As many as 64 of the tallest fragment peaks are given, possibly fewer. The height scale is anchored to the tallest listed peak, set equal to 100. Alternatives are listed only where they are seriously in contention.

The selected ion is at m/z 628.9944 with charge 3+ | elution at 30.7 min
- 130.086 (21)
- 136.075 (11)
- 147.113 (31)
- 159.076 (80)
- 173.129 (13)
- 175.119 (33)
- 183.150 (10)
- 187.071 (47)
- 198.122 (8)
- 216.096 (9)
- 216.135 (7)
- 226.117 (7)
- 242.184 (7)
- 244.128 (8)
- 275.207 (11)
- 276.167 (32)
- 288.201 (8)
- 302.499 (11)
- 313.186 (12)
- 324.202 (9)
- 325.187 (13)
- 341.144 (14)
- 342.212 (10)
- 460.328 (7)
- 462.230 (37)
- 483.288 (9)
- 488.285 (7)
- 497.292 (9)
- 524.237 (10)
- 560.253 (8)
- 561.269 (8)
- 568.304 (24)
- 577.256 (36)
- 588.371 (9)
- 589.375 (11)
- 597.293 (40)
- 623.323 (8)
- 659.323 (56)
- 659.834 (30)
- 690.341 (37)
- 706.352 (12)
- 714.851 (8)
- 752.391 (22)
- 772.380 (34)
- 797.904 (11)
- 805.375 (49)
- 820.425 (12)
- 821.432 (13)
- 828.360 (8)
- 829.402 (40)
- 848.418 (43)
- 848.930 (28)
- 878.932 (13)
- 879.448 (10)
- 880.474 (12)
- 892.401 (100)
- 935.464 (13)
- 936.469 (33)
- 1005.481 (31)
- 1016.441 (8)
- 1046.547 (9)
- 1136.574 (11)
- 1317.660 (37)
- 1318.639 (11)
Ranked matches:
* KVNPEPSKLSDLDGETR [confident, 99%]
Mods: none | Theoretical neutral mass: 1883.9589 Da | Error: +1.3 ppm | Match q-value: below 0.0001 | Protein match: Nuclear migration protein nudC (100114153, A0A7M7IMM4) | Order not shown by the fragments: P4-E5, P6-S7, G14-E15
Annotated peaks: 892.401 (y8), 159.076 (internal GE-28), 805.375 (y7), 187.071 (internal GE), 829.402 (y15^2), 1317.660 (y12), 462.230 (y4), 690.341 (y6), 577.256 (y5), 772.380 (y14^2), 175.119 (y1), 276.167 (y2), 1005.481 (y9), 568.304 (b5), 752.391 (b7), 341.144 (internal NPE), 325.187 (b3-17), 878.932 (y16^2), 880.474 (b8), 313.186 (internal PSK), 342.212 (b3), 324.202 (b3-18), 497.292 (b9^2), 714.851 (y13-18^2), 623.323 (p-17^3), 198.122 (internal SK-18), 216.135 (internal SK), 242.184 (internal KL), 488.285 (b9-18^2)

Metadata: The biological material was derived from Nasonia vitripennis. The proteins underwent trypsin digestion. Measured on Q Exactive HF.